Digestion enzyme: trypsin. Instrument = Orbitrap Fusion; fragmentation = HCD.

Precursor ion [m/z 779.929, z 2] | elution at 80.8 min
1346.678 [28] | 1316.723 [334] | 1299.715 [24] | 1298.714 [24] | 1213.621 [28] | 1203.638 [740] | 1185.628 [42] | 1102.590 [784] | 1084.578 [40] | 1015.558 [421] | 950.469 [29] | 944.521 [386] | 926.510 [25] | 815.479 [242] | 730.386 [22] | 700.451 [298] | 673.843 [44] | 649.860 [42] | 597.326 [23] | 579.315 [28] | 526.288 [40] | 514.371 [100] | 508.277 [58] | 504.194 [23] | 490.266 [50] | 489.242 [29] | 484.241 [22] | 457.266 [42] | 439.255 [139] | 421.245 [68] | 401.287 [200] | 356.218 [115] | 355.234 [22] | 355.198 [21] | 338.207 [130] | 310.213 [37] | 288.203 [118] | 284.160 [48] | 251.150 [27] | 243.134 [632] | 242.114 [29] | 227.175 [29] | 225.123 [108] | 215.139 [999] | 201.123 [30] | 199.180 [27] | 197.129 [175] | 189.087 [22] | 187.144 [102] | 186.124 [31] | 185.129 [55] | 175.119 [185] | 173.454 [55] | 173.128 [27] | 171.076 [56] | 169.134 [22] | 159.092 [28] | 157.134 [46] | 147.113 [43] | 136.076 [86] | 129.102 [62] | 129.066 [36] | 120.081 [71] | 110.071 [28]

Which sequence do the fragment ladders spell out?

The precursor's neutral mass is 1557.843 Da, given m/z 779.929 and charge 2+.

Beginning at water plus a proton (19.018), read the y ions from the C-terminus:
y1 175.119: +156.101 = R
y2 288.203: +113.084 = L/I
y3 401.287: +113.084 = L/I
y4 514.371: +113.084 = L/I
y5 700.451: +186.080 = W
y6 815.479: +115.028 = D
y7 944.521: +129.042 = E
y8 1015.558: +71.037 = A
y9 1102.590: +87.032 = S
y10 1203.638: +101.048 = T
y11 1316.723: +113.085 = L/I
The whole peptide (MH+) lies 242.13 above the last y ion, matching a gap that could be E + L/I, or K + N

Beginning at a proton (1.007), read the b ions from the N-terminus:
b2 243.134: +242.127 = a gap that could be E + L/I, or K + N
b3 356.218: +113.084 = L/I
b4 457.266: +101.048 = T

Combined: [242.127 Da]LTSAEDWLLLR. These steps give only the mass of each gap. Any L could be I.

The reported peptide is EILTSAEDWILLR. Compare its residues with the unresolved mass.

The gap of 242.127 is EI, calculated 242.127.
Total: 1557.840 Da calculated, 1557.843 Da from the precursor.

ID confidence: 99%
Annotation:
* 175.119 = y1+
* 288.203 = y2+
* 401.287 = y3+
* 514.371 = y4+
* 700.451 = y5+
* 815.479 = y6+
* 944.521 = y7+
* 1015.558 = y8+
* 1102.590 = y9+
* 1203.638 = y10+
* 1316.723 = y11+
* 243.134 = b2+
* 356.218 = b3+
* 457.266 = b4+
* 926.510 = y7-H2O+
* 1084.578 = y9-H2O+
* 1185.628 = y10-H2O+
* 1298.714 = y11-H2O+
* 649.860 = y11-H2O++
* 225.123 = b2-H2O+
* 338.207 = b3-H2O+
* 439.255 = b4-H2O+
* 526.288 = b5-H2O+
* 597.326 = b6-H2O+
* 215.139 = a2+
* 171.076 = int. TS-H2O
* 189.087 = int. TS
* 199.180 = int. IL-CO
* 227.175 = int. IL
* 159.092 = imm. W
* 1299.715 = y11-H2O+ isotope